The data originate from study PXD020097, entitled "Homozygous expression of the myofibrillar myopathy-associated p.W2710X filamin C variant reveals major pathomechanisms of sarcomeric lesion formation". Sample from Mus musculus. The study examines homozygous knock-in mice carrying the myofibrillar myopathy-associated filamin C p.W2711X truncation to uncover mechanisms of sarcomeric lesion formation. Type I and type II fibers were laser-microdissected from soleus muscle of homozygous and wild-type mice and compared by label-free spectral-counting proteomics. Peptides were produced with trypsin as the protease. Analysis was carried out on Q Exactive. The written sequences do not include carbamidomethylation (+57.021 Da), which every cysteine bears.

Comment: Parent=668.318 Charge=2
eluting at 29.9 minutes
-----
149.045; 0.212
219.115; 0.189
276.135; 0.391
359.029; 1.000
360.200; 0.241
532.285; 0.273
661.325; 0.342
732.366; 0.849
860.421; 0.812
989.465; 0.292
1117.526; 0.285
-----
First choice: FAGAEQAETAANR 0.99
Formula: C55H86N18O21
Calculated mass: 1334.6215 Da
Matched intensity: 75%
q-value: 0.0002
Measured neutral mass: 1334.621 Da
Order not fixed by the main ion series: F1-A2, T9-A10, A11-R13
Matched peaks:
360.200	y3+
532.285	y5+
661.325	y6+
732.366	y7+
860.421	y8+
989.465	y9+
1117.526	y11+
219.115	b2+
276.135	b3+